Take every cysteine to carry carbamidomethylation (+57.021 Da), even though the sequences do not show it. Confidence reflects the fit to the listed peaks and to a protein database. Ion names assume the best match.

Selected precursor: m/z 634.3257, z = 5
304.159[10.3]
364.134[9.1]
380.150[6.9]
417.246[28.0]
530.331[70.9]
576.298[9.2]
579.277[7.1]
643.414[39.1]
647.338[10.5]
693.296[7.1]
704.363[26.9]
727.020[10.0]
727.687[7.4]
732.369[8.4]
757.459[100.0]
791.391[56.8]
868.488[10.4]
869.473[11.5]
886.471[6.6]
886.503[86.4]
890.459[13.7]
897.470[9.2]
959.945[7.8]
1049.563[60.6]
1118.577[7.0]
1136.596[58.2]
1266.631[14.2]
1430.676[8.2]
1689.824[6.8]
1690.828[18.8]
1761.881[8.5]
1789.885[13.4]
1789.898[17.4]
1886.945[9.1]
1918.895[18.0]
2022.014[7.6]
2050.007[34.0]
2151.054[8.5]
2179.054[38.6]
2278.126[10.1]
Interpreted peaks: y5 (576.298) | y6 (647.338) | y7 (704.363) | y8 (791.391) | y9 (890.459) | y11 (1118.577) | b15 (1690.828) | b16 (1789.885) | b17 (1886.945) | b18 (2050.007) | b19 (2179.054) | b19+++ (727.020) | b20 (2278.126) | b13-NH3 (1430.676) | a18 (2022.014) | a19 (2151.054)
Leading candidate: FIGTHFKDDGSEISRVPYEVVSGANDTVK
P(correct): 0.90
Modified residues: none
Monoisotopic mass: 3166.5571 Da
Precursor mass error: +11.0 ppm
Intensity explained: 32%
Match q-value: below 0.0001
From protein: Chaperone protein DnaK (dnaK, A0A3M7LBM4)
Residues whose order the peaks leave open: F1-R15, N25-K29
Apparently also in the isolation window: MSYENILLER (2+), giving y3 (417.246) | y4 (530.331) | y5 (643.414) | y6 (757.459) | y7 (886.503) | y8 (1049.563) | y9 (1136.596)

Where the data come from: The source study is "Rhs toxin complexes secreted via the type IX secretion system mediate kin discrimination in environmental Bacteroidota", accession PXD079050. Species sampled: Chryseobacterium nematophagum. Protease for the digest: trypsin. Measurements were performed with timsTOF HT as the instrument.